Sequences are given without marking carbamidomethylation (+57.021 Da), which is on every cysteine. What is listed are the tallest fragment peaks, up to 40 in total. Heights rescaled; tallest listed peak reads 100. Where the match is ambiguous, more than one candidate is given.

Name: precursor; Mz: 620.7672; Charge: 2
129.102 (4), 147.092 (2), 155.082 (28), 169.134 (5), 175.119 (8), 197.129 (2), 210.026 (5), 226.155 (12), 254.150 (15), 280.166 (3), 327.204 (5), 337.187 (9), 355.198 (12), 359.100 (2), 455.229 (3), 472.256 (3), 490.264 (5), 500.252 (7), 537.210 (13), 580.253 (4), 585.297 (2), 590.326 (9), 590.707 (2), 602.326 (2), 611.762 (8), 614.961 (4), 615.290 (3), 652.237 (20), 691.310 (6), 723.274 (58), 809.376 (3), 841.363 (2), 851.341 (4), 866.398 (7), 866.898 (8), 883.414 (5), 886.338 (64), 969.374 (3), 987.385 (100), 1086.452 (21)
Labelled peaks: 155.082 (b2+) | 169.134 (PV-CO internal) | 175.119 (y1+) | 197.129 (PV internal) | 226.155 (a3+) | 254.150 (b3+) | 327.204 (a4+) | 337.187 (b4-H2O+) | 355.198 (b4+) | 500.252 (b5-H2O+) | 537.210 (y4+) | 611.762 (p-H2O++) | 652.237 (y5+) | 723.274 (y6+) | 886.338 (y7+) | 969.374 (y8-H2O+) | 987.385 (y8+) | 1086.452 (y9+)
Best hit: GPVTYADCSDR
Confidence in the match: 0.99
Next best: nothing close
Modified residues: only the fixed ones
Chemical formula: C50H77N15O20S
Calculated monoisotopic mass: 1239.5190 Da
Error: +0.7 ppm
Explained intensity: 81%
Bond coverage: 7 of 10
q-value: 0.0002
Source protein: Ni/Fe hydrogenase small subunit (hupS, A0A916KLJ6)
Order not fixed by the main ion series: G1-P2, C8-D10

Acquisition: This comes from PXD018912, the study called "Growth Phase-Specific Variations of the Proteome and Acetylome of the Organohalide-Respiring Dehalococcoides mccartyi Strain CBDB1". Origin (species): Dehalococcoides mccartyi CBDB1. Experimental condition: strain: CBDB1; material: cells; medium: carbonate-buffered synthetic medium with acetate, hydrogen and 1,2,3-trichlorobenzene. Proteins were digested with trypsin.